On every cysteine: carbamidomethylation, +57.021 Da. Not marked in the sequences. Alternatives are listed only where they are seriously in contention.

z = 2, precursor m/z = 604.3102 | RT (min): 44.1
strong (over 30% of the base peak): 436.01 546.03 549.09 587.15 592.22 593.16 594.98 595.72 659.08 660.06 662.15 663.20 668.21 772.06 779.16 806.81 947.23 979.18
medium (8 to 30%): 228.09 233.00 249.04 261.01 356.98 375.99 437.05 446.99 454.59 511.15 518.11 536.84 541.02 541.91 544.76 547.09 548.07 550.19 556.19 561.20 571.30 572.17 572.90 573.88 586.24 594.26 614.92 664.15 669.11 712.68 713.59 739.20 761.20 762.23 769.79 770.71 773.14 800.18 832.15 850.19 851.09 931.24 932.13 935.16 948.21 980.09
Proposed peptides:
1) M[Oxidation]LDAVLINM[Oxidation]R	60%
2) M[Oxidation]LDAVLLNM[Oxidation]R	25%
These differ only by I and L, which have the same mass.
Annotated peaks for the leading candidate:
  233.00 a2
  261.01 b2
  375.99 b3
  436.01 y3
  437.05 y3 13C
  446.99 b4
  546.03 b5
  547.09 b5 13C
  549.09 y4
  550.19 y4 13C
  594.98 p-H2O^2
  659.08 b6
  662.15 y5
  663.20 y5 13C
  761.20 y6
  762.23 y6 13C
  832.15 y7
  947.23 y8
  948.21 y8 13C

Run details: The enzyme used for digestion was trypsin. Precursors were fragmented using CID. Fragment tolerance: 0.5 m/z.